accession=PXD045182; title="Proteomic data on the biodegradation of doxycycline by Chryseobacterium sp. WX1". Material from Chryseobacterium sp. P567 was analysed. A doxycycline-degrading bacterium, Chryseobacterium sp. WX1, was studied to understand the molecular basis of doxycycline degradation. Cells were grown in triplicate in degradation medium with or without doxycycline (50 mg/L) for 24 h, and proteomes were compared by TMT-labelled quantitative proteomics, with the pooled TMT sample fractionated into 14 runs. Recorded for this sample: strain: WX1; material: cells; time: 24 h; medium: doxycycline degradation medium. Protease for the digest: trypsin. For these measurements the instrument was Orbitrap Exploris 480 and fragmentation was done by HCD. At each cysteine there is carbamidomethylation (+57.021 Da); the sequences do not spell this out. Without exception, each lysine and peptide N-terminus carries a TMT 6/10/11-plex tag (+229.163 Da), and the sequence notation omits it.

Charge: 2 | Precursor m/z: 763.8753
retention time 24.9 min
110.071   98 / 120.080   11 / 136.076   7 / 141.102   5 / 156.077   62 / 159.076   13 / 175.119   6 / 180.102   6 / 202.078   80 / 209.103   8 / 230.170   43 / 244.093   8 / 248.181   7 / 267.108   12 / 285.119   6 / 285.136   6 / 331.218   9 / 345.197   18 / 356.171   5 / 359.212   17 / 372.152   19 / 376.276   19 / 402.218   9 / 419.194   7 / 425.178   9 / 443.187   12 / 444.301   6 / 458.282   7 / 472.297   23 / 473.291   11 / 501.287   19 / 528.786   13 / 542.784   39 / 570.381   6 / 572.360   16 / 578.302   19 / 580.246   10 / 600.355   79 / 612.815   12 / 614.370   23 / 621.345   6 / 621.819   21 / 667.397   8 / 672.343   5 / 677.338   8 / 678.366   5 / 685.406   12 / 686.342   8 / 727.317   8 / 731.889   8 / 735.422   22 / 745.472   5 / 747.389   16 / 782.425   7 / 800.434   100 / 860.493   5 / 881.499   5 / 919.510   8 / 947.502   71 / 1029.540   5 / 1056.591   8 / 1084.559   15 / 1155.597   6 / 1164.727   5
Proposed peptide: DGVIADFHASEH, 0.99
Bonds covered: 11 of 11; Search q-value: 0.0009; Specificity: one end was not made by the enzyme; Stretches of unproven order: none
What each peak is: H immonium at 110.071 | F immonium at 120.080 | y(1) at 156.077 | int AS at 159.076 | int HA at 209.103 | intact tag at 230.170 | y(2)-H2O at 267.108 | y(2) at 285.119 | int FH at 285.136 | b(1) at 345.197 | int FHA at 356.171 | y(3) at 372.152 | b(2) at 402.218 | y(4)-H2O at 425.178 | y(4) at 443.187 | a(3) at 473.291 | b(3) at 501.287 | b(8)++ at 542.784 | b(9)++ at 578.302 | y(5) at 580.246 | b(10)-H2O++ at 612.815 | b(4) at 614.370 | b(10)++ at 621.819 | b(5)-H2O at 667.397 | b(11)-H2O++ at 677.338 | b(5) at 685.406 | b(11)++ at 686.342 | y(6) at 727.317 | b(6)-H2O at 782.425 | b(6) at 800.434 | a(7) at 919.510 | b(7) at 947.502 | b(8) at 1084.559 | b(9) at 1155.597